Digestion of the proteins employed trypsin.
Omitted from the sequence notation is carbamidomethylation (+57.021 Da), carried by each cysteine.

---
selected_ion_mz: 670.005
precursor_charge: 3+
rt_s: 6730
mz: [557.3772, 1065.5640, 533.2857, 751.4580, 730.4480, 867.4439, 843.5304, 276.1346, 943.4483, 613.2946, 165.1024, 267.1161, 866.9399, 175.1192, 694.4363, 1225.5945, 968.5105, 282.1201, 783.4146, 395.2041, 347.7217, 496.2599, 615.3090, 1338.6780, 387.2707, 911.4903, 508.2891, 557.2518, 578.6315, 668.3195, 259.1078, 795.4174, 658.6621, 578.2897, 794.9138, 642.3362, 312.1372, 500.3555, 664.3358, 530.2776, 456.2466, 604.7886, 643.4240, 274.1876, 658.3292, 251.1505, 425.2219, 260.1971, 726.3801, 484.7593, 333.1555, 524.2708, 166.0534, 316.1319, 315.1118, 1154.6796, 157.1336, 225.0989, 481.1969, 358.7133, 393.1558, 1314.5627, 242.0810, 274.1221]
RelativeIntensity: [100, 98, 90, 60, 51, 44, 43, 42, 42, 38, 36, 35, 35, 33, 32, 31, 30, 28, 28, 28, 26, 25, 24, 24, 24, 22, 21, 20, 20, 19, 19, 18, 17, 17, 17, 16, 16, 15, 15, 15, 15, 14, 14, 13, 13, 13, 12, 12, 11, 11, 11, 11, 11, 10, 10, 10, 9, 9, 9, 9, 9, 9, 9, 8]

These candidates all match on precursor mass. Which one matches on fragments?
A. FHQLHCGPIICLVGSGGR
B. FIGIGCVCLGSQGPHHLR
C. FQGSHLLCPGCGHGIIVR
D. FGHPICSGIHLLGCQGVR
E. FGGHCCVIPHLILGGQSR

C = FQGSHLLCPGCGHGIIVR. Ion matches (b and y): 1 for A, 1 for B, 26 for C, 3 for D and 1 for E.

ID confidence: 0.99
Peaks accounted for: y1 175.1192; int SH 225.0989; int HL 251.1505; b2-NH3 259.1078; int LC 274.1221; y2 274.1876; b2 276.1346; int GSH 282.1201; int CPG 315.1118; b3-NH3 316.1319; b3 333.1555; y6++ 347.7217; y3 387.2707; int GSHL 395.2041; y8++ 456.2466; y9++ 484.7593; y4 500.3555; y10++ 533.2857; b5 557.2518; y5 557.3772; y11-NH3++ 604.7886; y11++ 613.2946; precursor-NH3+++ 664.3358; y6 694.4363; y13++ 726.3801; y7 751.4580; b7 783.4146; y14++ 794.9138; y14++ isotope 795.4174; y16++ 866.9399; y16++ isotope 867.4439; y8 911.4903; b8 943.4483; y9 968.5105; y10 1065.5640; y11 1225.5945; b12 1314.5627; y12 1338.6780